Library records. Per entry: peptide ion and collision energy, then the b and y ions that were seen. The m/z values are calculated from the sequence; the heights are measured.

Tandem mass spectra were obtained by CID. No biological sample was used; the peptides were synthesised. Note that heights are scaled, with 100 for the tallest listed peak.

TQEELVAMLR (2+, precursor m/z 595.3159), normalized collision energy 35
175.119,5.1 "y1"
230.114,25.1 "b2"
288.203,16.3 "y2"
295.178,1.0 "y5++"
359.156,10.8 "b3"
416.241,7.2 "y7++"
419.243,23.3 "y3"
480.763,3.8 "y8++"
488.199,19.8 "b4"
490.281,56.2 "y4"
544.792,8.6 "y9++"
589.349,34.8 "y5"
601.283,2.4 "b5"
700.351,53.9 "b6"
702.433,22.8 "y6"
771.388,10.9 "b7"
831.476,30.8 "y7"
902.429,7.2 "b8"
960.518,100.0 "y8"
1015.513,7.6 "b9"
1088.577,0.4 "y9"

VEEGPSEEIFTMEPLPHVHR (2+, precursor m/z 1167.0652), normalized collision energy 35
358.161,0.1 "b3"
411.246,3.1 "y3"
415.182,0.4 "b4"
512.235,0.3 "b5"
548.305,1.9 "y4"
599.267,0.7 "b6"
608.816,0.4 "y10++"
645.358,51.0 "y5"
682.351,1.0 "y11++"
728.310,2.2 "b7"
738.893,0.6 "y12++"
758.442,4.3 "y6"
803.414,1.9 "y13++"
855.495,100.0 "y7"
857.352,8.2 "b8"
867.935,1.1 "y14++"
959.978,15.2 "y16++"
970.436,8.8 "b9"
984.537,38.9 "y8"
988.488,51.3 "y17++"
1011.480,0.1 "b18++"
1053.010,40.1 "y18++"
1080.009,0.4 "b19++"
1115.578,24.2 "y9"
1117.505,12.1 "b10"
1117.531,12.1 "y19++"
1216.625,38.4 "y10"
1218.552,6.6 "b11"
1349.593,5.1 "b12"
1363.694,50.1 "y11"
1476.778,21.6 "y12"
1478.635,13.8 "b13"
1575.688,0.7 "b14"
1605.821,16.5 "y13"
1688.772,6.6 "b15"
1734.863,3.6 "y14"
1785.825,0.5 "b16"
1821.895,1.6 "y15"
1918.948,1.3 "y16"
1922.884,5.6 "b17"
1975.969,0.9 "y17"

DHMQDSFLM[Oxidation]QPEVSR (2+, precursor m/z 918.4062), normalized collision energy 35
262.151,3.2 "y2"
361.219,7.3 "y3"
384.134,21.3 "b3"
431.708,0.1 "y7++"
488.250,0.5 "y8++"
490.262,2.7 "y4"
512.192,14.1 "b4"
561.223,0.3 "b9++"
561.784,0.3 "y9++"
587.315,100.0 "y5"
605.300,0.3 "y10++"
625.252,0.7 "b10++"
627.219,29.9 "b5"
673.779,0.3 "b11++"
714.251,11.5 "b6"
715.373,50.0 "y6"
726.843,1.7 "y12++"
738.300,1.0 "b12++"
787.834,1.8 "b13++"
792.363,13.5 "y13++"
831.350,0.4 "b14++"
860.893,74.1 "y14++"
861.320,74.1 "b7"
862.409,55.1 "y7"
974.404,35.4 "b8"
975.493,51.4 "y8"
1121.439,32.2 "b9"
1122.561,33.4 "y9"
1209.593,52.3 "y10"
1249.498,58.9 "b10"
1324.620,38.3 "y11"
1346.550,1.2 "b11"
1452.679,32.2 "y12"
1475.593,8.3 "b12"
1574.661,13.1 "b13"
1583.719,30.7 "y13"
1661.693,4.0 "b14"

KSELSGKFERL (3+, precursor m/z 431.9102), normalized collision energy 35
132.102,0.3 "y1"
173.092,0.4 "b3++"
209.126,0.1 "y3++"
216.134,0.7 "b2"
229.634,0.4 "b4++"
282.661,16.8 "y4++"
288.203,5.9 "y2"
301.661,0.3 "b6++"
345.177,2.2 "b3"
346.708,4.9 "y5++"
375.219,6.4 "y6++"
417.246,18.7 "y3"
418.735,10.9 "y7++"
439.243,1.6 "b8++"
458.261,2.3 "b4"
475.277,34.7 "y8++"
503.764,1.2 "b9++"
545.293,1.7 "b5"
564.314,50.1 "y4"
583.314,100.0 "y10++"
602.314,5.5 "b6"
692.409,1.8 "y5"
730.409,4.3 "b7"
749.430,5.7 "y6"
836.462,4.9 "y7"
877.478,0.1 "b8"
949.547,1.4 "y8"
1006.520,0.1 "b9"
1078.589,0.1 "y9"

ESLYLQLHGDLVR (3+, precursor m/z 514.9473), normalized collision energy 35
175.119,0.3 "y1"
194.139,0.1 "y3++"
217.082,0.3 "b2"
274.187,0.3 "y2"
280.164,0.2 "y5++"
330.166,0.3 "b3"
348.693,5.8 "y6++"
387.271,1.1 "y3"
405.235,27.1 "y7++"
469.264,71.2 "y8++"
493.229,0.6 "b4"
525.806,100.0 "y9++"
559.320,1.6 "y5"
606.313,0.3 "b5"
607.338,42.1 "y10++"
635.327,0.1 "b11++"
663.880,6.7 "y11++"
696.379,0.9 "y6"
707.396,0.8 "y12++"
734.372,0.1 "b6"
809.463,0.8 "y7"
847.456,0.1 "b7"
937.521,0.1 "y8"

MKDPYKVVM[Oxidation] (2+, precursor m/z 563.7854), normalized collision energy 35
166.053,7.4 "y1"
246.646,0.4 "y4++"
260.143,32.5 "b2"
265.122,7.6 "y2"
318.147,0.2 "b5++"
328.178,0.7 "y5++"
364.190,2.5 "y3"
375.170,59.5 "b3"
376.704,1.4 "y6++"
382.194,0.8 "b6++"
431.728,1.1 "b7++"
434.218,3.9 "y7++"
472.222,3.9 "b4"
481.262,15.0 "b8++"
492.285,5.7 "y4"
498.265,20.4 "y8++"
635.286,2.1 "b5"
655.348,5.4 "y5"
752.401,100.0 "y6"
763.381,6.8 "b6"
862.449,8.1 "b7"
867.428,95.8 "y7"
961.518,27.5 "b8"
995.523,3.0 "y8"

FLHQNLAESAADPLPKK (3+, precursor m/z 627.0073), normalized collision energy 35
243.176,2.8 "y4++"
261.160,4.6 "b2"
275.208,4.4 "y2"
291.702,34.3 "y5++"
349.216,3.4 "y6++"
372.261,25.6 "y3"
377.206,4.1 "b6++"
384.734,5.8 "y7++"
398.219,19.7 "b3"
412.724,7.2 "b7++"
420.253,7.6 "y8++"
463.769,14.9 "y9++"
477.246,10.9 "b8++"
485.345,8.7 "y4"
526.277,9.4 "b4"
528.290,18.5 "y10++"
556.280,19.4 "b10++"
563.809,15.1 "y11++"
582.397,100.0 "y5"
640.320,13.7 "b5"
649.312,32.4 "b12++"
677.372,12.8 "y13++"
697.424,34.4 "y6"
697.839,34.4 "b13++"
741.402,33.3 "y14++"
753.404,18.9 "b6"
754.381,18.1 "b14++"
768.461,56.1 "y7"
824.441,24.7 "b7"
839.499,20.7 "y8"
866.473,13.8 "y16++"
866.954,13.8 "b16++"
926.531,22.6 "y9"
953.484,16.8 "b8"
1040.516,5.4 "b9"
1055.573,7.8 "y10"
1111.553,2.4 "b10"
1126.610,2.9 "y11"
1182.590,0.8 "b11"
1239.694,0.5 "y12"
1297.617,18.4 "b12"
1353.737,0.5 "y13"
1394.670,0.3 "b13"
1507.754,3.5 "b14"

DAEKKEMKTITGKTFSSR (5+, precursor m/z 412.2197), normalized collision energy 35
175.095,6.7 "y3++"
175.119,6.7 "y1"
187.071,23.7 "b2"
191.439,0.3 "b5+++"
222.608,1.9 "b4++"
234.454,0.4 "b6+++"
242.470,1.6 "y6+++"
248.629,2.9 "y4++"
261.477,1.1 "y7+++"
262.151,7.1 "y2"
278.134,3.3 "b7+++"
286.656,1.2 "b5++"
295.159,6.9 "y8+++"
299.153,7.9 "y5++"
316.114,9.4 "b3"
320.832,3.8 "b8+++"
349.183,31.4 "y3"
351.177,6.9 "b6++"
354.515,23.5 "b9+++"
363.201,9.1 "y6++"
366.536,4.3 "y10+++"
391.711,36.0 "y7++"
392.209,36.0 "b10+++"
416.697,7.0 "b7++"
442.235,2.7 "y8++"
444.899,4.1 "b12+++"
452.915,20.3 "y12+++"
480.745,100.0 "b8++"
487.597,31.5 "b13+++"
495.929,35.8 "y13+++"
496.251,35.8 "y4"
498.777,29.8 "y9++"
521.280,3.6 "b14+++"
531.268,5.9 "b9++"
538.628,9.7 "y14+++"
549.301,21.0 "y10++"
570.303,1.3 "b15+++"
572.304,4.3 "b5"
581.326,3.8 "y15+++"
587.810,5.6 "b10++"
597.299,16.1 "y5"
599.313,2.8 "b16+++"
613.349,1.7 "y11++"
624.340,1.2 "y16+++"
628.324,5.8 "b17+++"
638.334,4.4 "b11++"
666.845,5.2 "b12++"
678.869,2.8 "y12++"
701.346,1.0 "b6"
725.394,1.2 "y6"
730.893,0.9 "b13++"
743.390,0.3 "y13++"
782.416,1.0 "y7"
807.438,0.2 "y14++"
832.387,2.2 "b7"
871.485,0.7 "y15++"
883.463,0.7 "y8"
898.467,0.2 "b16++"
960.482,0.2 "b8"

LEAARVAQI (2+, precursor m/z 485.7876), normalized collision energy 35
243.134,58.3 "b2"
260.160,17.1 "y2"
271.158,0.4 "b5++"
314.171,8.5 "b3"
320.692,0.6 "b6++"
329.206,0.4 "y6++"
331.198,4.4 "y3"
356.211,5.7 "b7++"
364.724,7.3 "y7++"
385.208,10.5 "b4"
420.240,65.1 "b8++"
429.246,11.7 "y8++"
430.266,4.5 "y4"
541.309,9.4 "b5"
586.367,8.3 "y5"
640.378,12.7 "b6"
657.404,13.9 "y6"
711.415,49.5 "b7"
728.441,100.0 "y7"
839.473,19.4 "b8"
857.484,4.9 "y8"